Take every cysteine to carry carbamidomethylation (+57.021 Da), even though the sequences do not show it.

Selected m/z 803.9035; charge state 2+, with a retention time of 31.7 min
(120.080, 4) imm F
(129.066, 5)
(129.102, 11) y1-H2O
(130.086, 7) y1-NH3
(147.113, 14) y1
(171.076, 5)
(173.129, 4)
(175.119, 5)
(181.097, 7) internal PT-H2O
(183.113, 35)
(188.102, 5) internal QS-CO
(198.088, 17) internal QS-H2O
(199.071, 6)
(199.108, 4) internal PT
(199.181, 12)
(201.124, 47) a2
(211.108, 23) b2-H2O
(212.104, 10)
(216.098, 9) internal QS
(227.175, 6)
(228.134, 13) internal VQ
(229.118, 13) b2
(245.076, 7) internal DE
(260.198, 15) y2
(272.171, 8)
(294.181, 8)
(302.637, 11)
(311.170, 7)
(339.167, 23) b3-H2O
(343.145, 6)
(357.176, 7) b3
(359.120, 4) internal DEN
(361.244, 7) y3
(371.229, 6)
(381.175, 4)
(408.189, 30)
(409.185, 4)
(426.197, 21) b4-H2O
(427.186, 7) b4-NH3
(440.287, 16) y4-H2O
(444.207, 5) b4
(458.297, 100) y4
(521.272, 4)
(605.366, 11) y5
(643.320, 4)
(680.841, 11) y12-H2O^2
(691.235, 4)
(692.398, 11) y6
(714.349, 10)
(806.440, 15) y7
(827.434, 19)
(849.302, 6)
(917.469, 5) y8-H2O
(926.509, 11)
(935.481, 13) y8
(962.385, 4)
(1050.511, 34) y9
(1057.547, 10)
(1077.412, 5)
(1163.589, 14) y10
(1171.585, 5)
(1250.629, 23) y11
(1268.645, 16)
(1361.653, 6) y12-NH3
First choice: EVQSLDENSFPTLK (99%)
Mods: none | Precursor error: +2.4 ppm | Share of listed intensity explained: 66% | Bonds covered: 12 of 13 | Protein match: KH domain containing RNA binding signal (EmuJ_000507000, A0A068XZB5) | Organism: Echinococcus multilocularis | Measured neutral mass: 1605.792 Da

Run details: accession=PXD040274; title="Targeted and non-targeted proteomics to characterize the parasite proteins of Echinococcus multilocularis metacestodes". The sample is from Echinococcus multilocularis. Sample details: material: metacestode vesicle tissue; method: nanoLC C18, Q Exactive, data-dependent label-free. Cleavage enzyme: trypsin. Fragmentation was carried out by HCD.